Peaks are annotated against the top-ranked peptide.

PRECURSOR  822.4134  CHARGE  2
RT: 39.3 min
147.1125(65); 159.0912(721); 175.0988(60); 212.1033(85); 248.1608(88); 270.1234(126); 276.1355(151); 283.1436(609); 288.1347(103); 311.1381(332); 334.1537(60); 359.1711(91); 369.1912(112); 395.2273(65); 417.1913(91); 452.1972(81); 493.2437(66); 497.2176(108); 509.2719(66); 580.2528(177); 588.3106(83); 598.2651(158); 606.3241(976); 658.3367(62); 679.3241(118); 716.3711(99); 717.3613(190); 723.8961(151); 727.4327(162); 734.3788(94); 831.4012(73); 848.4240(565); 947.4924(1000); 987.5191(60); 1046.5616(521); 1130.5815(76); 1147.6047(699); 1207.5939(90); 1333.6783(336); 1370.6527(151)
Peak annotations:
| m/z | ion |
|---|---|
| 147.11 | y1 |
| 248.16 | y2 |
| 395.23 | y3 |
| 509.27 | y4 |
| 606.32 | y5 |
| 734.38 | y6 |
| 848.42 | y7 |
| 947.49 | y8 |
| 1046.56 | y9 |
| 1147.60 | y10 |
| 1333.68 | y11 |
| 311.14 | b2 |
| 497.22 | b3 |
| 598.27 | b4 |
| 588.31 | y5-H2O |
| 716.37 | y6-H2O |
| 717.36 | y6-NH3 |
| 831.40 | y7-NH3 |
| 1130.58 | y10-NH3 |
| 658.34 | y11-H2O²⁺ |
| 580.25 | b4-H2O |
| 679.32 | b5-H2O |
| 283.14 | a2 |
| 212.10 | internal-PN |
| 270.12 | internal-WT-H2O |
| 288.13 | internal-WT |
| 334.15 | internal-FW |
| 359.17 | internal-PNF |
| 159.09 | imm W |
Peptide candidates: {"YFWTVVNQPNFTK": "near certain"}
Monoisotopic mass: 1642.8144 Da | Precursor mass error: -1.3 ppm | Share of listed intensity explained: 87% | Precursor neutral mass: 1642.812 Da | Order taken from the database: Y1-F2

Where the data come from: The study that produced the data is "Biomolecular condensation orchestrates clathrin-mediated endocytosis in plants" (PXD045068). The material is from Arabidopsis thaliana. Recorded for this sample: strain: PSB-D; material: cell suspension culture. The proteins had been digested by trypsin. What were the spectra measured on? Q Exactive.